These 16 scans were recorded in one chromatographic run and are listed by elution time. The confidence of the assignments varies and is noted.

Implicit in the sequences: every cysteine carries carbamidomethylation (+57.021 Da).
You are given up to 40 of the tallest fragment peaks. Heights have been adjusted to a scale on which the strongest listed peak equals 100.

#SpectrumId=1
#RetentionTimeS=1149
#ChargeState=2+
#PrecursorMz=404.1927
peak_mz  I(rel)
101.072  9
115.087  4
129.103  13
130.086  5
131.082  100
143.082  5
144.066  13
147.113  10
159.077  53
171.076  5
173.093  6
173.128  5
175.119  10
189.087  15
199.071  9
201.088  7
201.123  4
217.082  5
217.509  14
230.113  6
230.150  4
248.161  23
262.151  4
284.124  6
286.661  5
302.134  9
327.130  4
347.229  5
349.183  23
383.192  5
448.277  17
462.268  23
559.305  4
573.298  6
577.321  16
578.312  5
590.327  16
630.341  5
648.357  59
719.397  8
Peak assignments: -
Sequences that fit: no reliable match
Neutral mass: 806.371 Da

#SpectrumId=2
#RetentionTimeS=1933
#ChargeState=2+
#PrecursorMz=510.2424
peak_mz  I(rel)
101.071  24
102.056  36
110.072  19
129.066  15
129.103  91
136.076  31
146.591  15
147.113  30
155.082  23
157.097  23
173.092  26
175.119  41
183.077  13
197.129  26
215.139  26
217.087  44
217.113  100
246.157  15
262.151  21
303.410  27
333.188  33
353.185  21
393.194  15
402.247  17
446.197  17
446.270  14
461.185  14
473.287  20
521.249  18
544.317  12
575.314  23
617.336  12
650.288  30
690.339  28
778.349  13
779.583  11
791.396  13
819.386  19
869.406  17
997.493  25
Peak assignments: -
Sequences that fit: unidentified
Neutral mass: 1018.470 Da
Seems to contain ions of: EAEDELSAR, charge 2, m/z 510.24; its peaks: 175.119 y1 | 246.157 y2 | 333.188 y3 | 446.270 y4 | 575.314 y5 | 690.339 y6 | 819.386 y7

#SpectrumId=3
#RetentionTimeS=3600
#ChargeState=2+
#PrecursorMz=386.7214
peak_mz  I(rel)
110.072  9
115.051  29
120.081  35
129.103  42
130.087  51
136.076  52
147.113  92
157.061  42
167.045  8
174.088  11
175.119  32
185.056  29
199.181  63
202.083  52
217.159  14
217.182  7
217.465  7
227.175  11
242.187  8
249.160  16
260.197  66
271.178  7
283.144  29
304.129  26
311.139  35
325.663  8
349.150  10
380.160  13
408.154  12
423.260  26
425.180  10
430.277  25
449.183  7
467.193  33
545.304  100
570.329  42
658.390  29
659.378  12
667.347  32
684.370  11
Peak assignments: -
Sequences that fit: no reliable match
Neutral mass: 771.428 Da

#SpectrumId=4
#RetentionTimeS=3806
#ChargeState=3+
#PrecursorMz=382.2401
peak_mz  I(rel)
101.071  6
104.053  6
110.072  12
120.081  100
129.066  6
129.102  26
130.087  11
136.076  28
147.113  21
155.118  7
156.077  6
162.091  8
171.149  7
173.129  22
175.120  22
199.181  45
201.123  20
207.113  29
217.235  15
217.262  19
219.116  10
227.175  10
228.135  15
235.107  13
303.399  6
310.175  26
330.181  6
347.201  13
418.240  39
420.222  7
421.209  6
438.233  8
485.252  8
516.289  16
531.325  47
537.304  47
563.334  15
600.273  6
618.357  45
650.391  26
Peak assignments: -
Sequences that fit: none found
Neutral mass: 1143.698 Da

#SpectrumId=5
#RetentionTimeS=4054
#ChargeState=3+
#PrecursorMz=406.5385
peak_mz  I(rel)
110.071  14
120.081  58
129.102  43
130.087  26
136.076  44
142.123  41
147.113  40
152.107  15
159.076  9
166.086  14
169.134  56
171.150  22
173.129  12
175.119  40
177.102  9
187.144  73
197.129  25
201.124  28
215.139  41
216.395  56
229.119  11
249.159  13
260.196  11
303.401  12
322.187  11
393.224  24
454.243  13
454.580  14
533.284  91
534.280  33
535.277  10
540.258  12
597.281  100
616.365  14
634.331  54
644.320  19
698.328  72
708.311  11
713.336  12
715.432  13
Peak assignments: -
Sequences that fit: unknown
Neutral mass: 1216.594 Da

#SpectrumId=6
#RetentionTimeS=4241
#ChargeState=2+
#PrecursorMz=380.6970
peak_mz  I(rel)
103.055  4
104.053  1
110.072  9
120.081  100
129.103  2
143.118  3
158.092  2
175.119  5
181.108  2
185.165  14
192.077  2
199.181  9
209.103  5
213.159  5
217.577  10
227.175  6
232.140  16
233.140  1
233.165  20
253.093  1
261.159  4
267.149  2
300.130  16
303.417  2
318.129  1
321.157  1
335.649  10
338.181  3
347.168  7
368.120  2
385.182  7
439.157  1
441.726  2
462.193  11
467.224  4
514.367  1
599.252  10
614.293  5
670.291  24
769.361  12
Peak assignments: -
Sequences that fit: no reliable match
Neutral mass: 759.379 Da
Seems to contain ions of: FLIVAHDDGR, charge 3, m/z 381.54; its peaks: 175.119 y1 | 232.140 y2 | 261.159 b2 | 347.168 y3 | 462.193 y4 | 599.252 y5 | 670.291 y6 | 769.361 y7

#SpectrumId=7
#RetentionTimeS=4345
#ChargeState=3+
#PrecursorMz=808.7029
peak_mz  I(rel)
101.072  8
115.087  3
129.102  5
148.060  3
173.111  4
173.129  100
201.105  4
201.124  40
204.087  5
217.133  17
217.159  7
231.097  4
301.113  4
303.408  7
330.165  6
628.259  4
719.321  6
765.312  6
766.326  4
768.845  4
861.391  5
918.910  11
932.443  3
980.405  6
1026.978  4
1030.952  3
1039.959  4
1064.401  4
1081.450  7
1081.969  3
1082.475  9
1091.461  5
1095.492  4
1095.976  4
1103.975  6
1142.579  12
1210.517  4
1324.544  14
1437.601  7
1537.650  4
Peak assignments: -
Sequences that fit: unidentified
Neutral mass: 2423.087 Da

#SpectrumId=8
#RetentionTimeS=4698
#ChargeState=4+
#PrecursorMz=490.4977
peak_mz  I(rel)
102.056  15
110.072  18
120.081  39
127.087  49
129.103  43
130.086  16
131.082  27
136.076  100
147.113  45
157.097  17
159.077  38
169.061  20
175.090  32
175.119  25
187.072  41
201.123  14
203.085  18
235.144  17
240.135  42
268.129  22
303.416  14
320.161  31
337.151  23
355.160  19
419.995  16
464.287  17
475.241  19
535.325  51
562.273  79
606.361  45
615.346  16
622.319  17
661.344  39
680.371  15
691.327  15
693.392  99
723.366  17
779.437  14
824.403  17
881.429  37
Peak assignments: -
Sequences that fit: unknown
Neutral mass: 1957.962 Da

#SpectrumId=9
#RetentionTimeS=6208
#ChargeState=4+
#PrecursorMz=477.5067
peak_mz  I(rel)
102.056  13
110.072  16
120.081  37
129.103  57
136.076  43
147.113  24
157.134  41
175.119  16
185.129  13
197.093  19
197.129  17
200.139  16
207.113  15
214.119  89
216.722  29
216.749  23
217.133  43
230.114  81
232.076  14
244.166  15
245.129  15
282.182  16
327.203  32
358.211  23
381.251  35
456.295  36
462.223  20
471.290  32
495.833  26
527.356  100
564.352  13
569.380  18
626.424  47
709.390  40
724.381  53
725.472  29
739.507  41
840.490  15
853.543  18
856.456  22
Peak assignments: -
Sequences that fit: no confident match
Neutral mass: 1905.998 Da

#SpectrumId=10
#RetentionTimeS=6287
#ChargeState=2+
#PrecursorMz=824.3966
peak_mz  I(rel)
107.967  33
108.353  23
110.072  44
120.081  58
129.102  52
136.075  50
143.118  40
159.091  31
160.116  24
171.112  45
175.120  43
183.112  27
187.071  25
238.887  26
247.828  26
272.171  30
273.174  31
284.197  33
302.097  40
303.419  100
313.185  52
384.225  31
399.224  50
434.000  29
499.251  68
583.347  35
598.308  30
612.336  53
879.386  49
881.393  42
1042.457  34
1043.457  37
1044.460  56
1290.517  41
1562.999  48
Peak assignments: -
Sequences that fit: unassigned
Neutral mass: 1646.779 Da

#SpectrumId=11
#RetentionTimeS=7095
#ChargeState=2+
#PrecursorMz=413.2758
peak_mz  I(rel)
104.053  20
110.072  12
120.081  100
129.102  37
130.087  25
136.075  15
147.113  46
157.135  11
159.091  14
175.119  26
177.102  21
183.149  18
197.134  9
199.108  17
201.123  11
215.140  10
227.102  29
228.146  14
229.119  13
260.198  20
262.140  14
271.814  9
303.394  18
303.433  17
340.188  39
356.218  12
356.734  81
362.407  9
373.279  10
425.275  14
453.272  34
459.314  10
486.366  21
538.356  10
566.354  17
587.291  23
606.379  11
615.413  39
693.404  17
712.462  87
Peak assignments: 147.113 y1 +K | 260.198 y2 +L | 373.279 y3 +L | 486.366 y4 +L | 615.413 y5 +E | 712.462 y6 +P | 356.734 y6^2 | 340.188 b3 +LPE | 453.272 b4 +L | 566.354 b5 +L | 129.102 y1-H2O | 130.087 y1-NH3 | 183.149 a2 | 425.275 a4 | 199.108 internal PE-CO | 227.102 internal PE | 356.218 internal ELL
Sequences that fit: {"LPELLLK": "moderate", "IPEIIIK": "very weak"}
The sequence fits with Ile and with Leu.
Neutral mass: 824.537 Da

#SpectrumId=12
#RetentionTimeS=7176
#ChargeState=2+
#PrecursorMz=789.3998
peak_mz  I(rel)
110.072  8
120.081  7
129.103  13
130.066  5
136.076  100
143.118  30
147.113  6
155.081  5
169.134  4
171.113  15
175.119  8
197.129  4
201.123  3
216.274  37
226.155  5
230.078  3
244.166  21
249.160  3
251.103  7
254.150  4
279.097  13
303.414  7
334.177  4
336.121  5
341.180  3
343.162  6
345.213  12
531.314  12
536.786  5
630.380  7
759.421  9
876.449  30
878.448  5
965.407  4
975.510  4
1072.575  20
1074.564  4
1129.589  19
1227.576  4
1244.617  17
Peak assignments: -
Sequences that fit: no reliable match
Neutral mass: 1576.785 Da

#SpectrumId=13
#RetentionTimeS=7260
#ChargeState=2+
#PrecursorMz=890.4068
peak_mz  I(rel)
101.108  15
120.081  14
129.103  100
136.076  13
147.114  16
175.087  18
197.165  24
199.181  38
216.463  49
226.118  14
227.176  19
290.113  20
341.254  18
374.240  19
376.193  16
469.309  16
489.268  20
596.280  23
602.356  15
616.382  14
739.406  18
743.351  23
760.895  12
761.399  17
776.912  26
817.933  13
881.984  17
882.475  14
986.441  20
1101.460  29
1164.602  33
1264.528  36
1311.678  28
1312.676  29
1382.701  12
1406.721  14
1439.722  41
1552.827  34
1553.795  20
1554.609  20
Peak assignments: -
Sequences that fit: no confident match
Neutral mass: 1778.799 Da

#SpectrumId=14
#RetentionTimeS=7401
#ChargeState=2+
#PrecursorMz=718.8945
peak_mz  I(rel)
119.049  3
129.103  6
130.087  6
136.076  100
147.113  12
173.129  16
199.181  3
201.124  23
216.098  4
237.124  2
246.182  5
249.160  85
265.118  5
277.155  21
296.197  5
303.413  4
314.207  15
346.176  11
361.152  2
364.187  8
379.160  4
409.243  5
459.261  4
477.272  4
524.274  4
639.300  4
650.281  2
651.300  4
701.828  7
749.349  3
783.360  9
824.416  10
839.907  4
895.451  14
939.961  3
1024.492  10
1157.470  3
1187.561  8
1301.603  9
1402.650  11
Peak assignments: -
Sequences that fit: unknown
Neutral mass: 1435.774 Da
Seems to contain ions of: YISLIYTNYEAGKDDYVK, charge 3, m/z 719.03; its peaks: 147.113 y1 | 246.182 y2 | 277.155 b2 | 364.187 b3 | 409.243 y3 | 477.272 b4 | 524.274 y4 | 639.300 y5 | 824.416 y7 | 895.451 y8 | 1024.492 y9 | 1187.561 y10 | 1301.603 y11 | 1402.650 y12

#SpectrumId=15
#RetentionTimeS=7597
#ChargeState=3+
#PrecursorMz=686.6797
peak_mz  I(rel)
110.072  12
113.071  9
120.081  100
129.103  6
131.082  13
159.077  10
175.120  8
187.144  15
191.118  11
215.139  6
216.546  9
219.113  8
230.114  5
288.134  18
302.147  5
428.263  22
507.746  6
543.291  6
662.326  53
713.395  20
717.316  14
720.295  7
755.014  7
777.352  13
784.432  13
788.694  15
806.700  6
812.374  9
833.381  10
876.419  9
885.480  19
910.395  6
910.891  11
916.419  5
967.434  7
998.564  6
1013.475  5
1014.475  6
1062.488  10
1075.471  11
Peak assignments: -
Sequences that fit: none found
Neutral mass: 2057.017 Da

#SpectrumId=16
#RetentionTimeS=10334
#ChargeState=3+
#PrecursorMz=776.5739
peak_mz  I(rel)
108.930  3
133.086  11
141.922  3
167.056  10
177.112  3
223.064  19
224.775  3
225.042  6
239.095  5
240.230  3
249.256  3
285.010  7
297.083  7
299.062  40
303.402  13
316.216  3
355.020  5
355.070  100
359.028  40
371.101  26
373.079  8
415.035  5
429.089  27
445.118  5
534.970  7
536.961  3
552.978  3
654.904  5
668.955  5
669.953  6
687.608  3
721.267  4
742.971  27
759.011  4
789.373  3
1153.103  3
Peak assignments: -
Sequences that fit: unidentified
Neutral mass: 2326.700 Da

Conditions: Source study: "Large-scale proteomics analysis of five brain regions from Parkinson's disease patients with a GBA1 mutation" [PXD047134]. In terms of species, the sample is from Homo sapiens. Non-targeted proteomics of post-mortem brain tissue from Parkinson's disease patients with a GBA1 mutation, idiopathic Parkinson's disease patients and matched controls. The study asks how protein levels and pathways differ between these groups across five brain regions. Sample details: material: brain tissue; clinical group: idiopathic Parkinson's disease. The peptides result from digestion with trypsin. Fragmentation by HCD; spectra measured on Q Exactive HF.